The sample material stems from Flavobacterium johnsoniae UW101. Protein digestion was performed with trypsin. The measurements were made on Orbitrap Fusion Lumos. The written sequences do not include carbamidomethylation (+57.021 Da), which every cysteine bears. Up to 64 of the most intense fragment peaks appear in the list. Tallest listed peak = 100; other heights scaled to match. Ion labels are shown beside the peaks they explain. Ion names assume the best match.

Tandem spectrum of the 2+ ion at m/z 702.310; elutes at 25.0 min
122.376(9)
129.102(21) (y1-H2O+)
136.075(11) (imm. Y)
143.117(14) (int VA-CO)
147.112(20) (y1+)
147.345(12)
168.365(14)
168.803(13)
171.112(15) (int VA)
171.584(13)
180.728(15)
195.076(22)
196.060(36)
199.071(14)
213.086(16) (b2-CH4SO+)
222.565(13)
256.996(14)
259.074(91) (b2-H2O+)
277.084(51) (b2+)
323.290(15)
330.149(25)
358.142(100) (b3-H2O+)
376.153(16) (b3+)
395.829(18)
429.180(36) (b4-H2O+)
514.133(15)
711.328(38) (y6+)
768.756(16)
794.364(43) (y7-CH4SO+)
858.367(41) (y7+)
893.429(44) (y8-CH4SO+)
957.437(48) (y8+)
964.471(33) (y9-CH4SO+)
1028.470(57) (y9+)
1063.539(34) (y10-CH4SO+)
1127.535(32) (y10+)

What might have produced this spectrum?
1. EM[Oxidation]VAVM[Oxidation]SNEYAK, 99%

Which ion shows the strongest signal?
What appears at m/z 358.142 is b3-H2O+, namely the first 3 residues (EMV), charge 1+ after loss of water.

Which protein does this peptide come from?
Kdo domain containing protein (Fjoh_2518, A5FGY0), residues 204 to 215.